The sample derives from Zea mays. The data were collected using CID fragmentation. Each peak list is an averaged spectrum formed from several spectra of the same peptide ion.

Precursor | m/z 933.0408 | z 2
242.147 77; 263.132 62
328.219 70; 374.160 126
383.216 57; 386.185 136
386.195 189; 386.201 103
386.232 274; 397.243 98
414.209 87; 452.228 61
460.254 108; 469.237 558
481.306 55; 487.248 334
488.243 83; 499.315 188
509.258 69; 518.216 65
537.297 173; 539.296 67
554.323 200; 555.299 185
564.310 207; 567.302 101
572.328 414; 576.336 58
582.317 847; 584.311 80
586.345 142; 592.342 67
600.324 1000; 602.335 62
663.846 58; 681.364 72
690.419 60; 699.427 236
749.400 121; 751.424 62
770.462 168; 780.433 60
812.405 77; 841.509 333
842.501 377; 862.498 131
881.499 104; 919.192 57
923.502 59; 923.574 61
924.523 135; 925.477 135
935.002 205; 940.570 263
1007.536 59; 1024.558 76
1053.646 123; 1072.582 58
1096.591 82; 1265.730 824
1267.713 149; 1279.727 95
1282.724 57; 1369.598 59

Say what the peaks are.
- 386.232: y4
- 499.315: y5
- 586.345: y6
- 699.427: y7
- 770.462: y8
- 841.509: y9
- 940.570: y10
- 1053.646: y11
- 1265.730: y13
- 386.201: b5
- 487.248: b6
- 600.324: b7
- 812.405: b9
- 925.477: b10
- 1024.558: b11
- 1279.727: b14
- 576.336: y12-17^2
- 469.237: b6-18
- 582.317: b7-18
- 572.328: a7
- 924.523: parent-17^2
- 242.147: int(VAA)
- 567.302: int(PDLVAA)
- 488.243: b6+i

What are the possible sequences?
  LGGSATLPDLVAALSLPAAK (99%)

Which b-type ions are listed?
b5, b6, b7, b9, b10, b11 and b14.

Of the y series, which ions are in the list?
y4, y5, y6, y7, y8, y9, y10, y11 and y13.

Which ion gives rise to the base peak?
The ion at m/z 600.324 is b7, corresponding to the first 7 residues (LGGSATL), charge 1+.

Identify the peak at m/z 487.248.
You are looking at b6 at m/z 487.248, which corresponds to the first 6 residues (LGGSAT), charge 1+.